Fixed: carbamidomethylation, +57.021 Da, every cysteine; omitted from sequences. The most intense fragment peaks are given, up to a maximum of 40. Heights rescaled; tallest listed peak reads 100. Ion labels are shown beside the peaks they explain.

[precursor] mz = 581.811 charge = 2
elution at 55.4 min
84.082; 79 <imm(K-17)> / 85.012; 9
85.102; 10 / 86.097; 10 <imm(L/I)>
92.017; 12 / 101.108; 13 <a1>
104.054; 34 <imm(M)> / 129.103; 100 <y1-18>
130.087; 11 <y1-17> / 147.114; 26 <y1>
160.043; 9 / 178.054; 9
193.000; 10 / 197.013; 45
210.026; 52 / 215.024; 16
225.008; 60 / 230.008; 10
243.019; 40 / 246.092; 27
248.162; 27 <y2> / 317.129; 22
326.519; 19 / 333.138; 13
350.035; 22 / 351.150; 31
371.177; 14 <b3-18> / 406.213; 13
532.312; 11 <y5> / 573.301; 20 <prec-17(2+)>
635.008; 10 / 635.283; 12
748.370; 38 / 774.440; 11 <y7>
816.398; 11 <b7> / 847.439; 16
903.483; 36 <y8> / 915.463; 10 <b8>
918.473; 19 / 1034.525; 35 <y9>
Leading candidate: KMEEIANVTK (confident)
Explained intensity: 46%
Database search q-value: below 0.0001
Neutral mass: 1161.607 Da
Order not shown by the fragments: E4-I5, A6-N7
Likely co-fragmented peptide: MNAVLNDGAMK, charge 2, m/z 582.28; its peaks: 246.092 [b2]; 317.129 [b3]; 406.213 [y4]; 635.283 [y6]; 748.370 [y7]; 847.439 [y8]; 918.473 [y9]

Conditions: Protein digestion was performed with trypsin. The spectra were recorded on Q Exactive.